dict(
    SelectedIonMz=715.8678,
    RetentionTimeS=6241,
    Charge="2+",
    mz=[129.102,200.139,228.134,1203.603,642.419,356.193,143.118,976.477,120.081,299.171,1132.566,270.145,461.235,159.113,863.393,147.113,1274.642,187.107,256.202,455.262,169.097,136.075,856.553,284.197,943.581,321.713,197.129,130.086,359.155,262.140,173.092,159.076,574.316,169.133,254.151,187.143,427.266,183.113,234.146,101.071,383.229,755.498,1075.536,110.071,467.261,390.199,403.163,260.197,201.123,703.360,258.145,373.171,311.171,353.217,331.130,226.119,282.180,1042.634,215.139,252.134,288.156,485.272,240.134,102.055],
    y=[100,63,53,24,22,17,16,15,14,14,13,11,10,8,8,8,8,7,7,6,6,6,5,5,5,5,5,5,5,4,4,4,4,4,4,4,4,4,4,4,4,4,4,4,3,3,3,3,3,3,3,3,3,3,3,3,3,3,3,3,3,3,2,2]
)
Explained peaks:
mz,ion
147.11,y1 +K
262.14,y2 +D
390.20,y3 +Q
461.24,y4 +A
574.32,y5 +L
703.36,y6 +E
863.39,y7 +C[Carbamidomethyl]
976.48,y8 +L
1075.54,y9 +V
1132.57,y10 +G
1203.60,y11 +A
1274.64,y12 +A
228.13,b2 +[Carbamidomethyl]-VA
299.17,b3 +A
356.19,b4 +G
455.26,b5 +V
130.09,y1-NH3
373.17,y3-NH3
129.10,a1
200.14,a2
427.27,a5
403.16,LC[Carbamidomethyl]E internal
101.07,Q immonium
102.06,E immonium
Candidate: [Carbamidomethyl]-VAAGVLC[Carbamidomethyl]ELAQDK [strong]
PTMs: carbamidomethylation on the N-terminus and carbamidomethylation on C7; Elemental formula: C60H103N17O21S; Precursor mass error: -1.7 ppm; Share of listed intensity explained: 64%; Bonds covered: 12 of 12; Neutral mass: 1429.721 Da; Order not fixed by the main ion series: none

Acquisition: Source organism: Homo sapiens. Experimental condition: material: skin stratum corneum (tape strip); clinical group: actinic keratosis lesion. The protein sample was treated with trypsin for digestion. The spectra come from Q Exactive, and fragmentation was by HCD.